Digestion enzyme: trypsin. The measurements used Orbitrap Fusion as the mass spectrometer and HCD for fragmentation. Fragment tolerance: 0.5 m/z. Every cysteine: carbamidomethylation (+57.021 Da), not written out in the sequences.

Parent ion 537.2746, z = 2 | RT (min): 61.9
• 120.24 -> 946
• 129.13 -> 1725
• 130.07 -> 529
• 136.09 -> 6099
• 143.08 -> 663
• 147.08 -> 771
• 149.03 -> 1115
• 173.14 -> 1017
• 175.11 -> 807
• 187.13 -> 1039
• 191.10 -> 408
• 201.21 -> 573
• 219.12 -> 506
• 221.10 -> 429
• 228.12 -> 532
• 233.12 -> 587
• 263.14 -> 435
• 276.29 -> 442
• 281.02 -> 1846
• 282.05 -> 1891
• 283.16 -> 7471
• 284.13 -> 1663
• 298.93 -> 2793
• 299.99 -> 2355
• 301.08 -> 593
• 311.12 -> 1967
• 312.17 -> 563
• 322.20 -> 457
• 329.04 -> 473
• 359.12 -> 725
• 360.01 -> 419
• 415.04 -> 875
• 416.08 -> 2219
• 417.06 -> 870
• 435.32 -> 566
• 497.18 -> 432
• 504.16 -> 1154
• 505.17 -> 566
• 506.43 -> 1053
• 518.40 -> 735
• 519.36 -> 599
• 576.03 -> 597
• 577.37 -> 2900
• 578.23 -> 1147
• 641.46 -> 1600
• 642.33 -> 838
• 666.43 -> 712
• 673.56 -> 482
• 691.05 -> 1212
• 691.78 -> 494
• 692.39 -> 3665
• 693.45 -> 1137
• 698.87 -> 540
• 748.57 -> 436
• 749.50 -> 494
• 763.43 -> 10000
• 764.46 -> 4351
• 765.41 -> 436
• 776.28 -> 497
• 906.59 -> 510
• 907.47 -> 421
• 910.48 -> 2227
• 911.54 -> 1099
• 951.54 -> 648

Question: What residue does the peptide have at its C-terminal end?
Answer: R (arginine).

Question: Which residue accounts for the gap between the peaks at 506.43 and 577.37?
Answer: The residue matching the gap of 70.94 is alanine (A), residue mass 71.04.

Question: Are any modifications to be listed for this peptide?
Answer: No, there is none to report.

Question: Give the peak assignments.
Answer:
* 175.11 = y1+
* 322.20 = y2+
* 435.32 = y3+
* 506.43 = y4+
* 577.37 = y5+
* 692.39 = y6+
* 763.43 = y7+
* 910.48 = y8+
* 311.12 = b2+
* 497.18 = b4+
* 283.16 = a2+
* 120.24 = immonium F
* 578.23 = y5+ 13C
* 693.45 = y6+ 13C
* 764.46 = y7+ 13C
* 911.54 = y8+ 13C

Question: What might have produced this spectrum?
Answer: {"YFADAALFR": "99%"}